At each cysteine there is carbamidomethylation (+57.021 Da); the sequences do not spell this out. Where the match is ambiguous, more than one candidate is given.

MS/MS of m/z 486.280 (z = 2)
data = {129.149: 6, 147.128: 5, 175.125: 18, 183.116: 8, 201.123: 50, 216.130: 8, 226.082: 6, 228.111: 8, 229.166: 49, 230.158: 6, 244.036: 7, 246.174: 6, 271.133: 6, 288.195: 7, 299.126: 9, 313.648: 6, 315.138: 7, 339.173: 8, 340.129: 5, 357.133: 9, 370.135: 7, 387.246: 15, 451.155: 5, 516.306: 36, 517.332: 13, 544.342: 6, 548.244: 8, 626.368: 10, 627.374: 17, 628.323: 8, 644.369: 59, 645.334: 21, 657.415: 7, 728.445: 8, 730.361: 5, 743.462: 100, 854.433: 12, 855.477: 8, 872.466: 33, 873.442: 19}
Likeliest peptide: VEVQEVLR
Confidence: very strong, 99%
Matched intensity: 53%
Backbone bonds with an ion: 6 of 7
Source protein: Response regulator receiver protein (Tery_4223, Q10X00)
Residues: 171-178
Organism: Trichodesmium erythraeum
Precursor neutral mass: 970.545 Da
Fragment matches: {"y1": 175.125, "y2": 288.195, "y4": 516.306, "y5": 644.369, "y6": 743.462, "y7": 872.466, "y5-18": 626.368, "y7-18": 854.433, "y7-17": 855.477, "a2": 201.123}

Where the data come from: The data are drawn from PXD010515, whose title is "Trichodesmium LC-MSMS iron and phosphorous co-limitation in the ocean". The sample was sourced from Trichodesmium erythraeum IMS101. Conditions of this sample: strain: IMS101. For digestion, trypsin was used. The mass spectrometer was Orbitrap Fusion.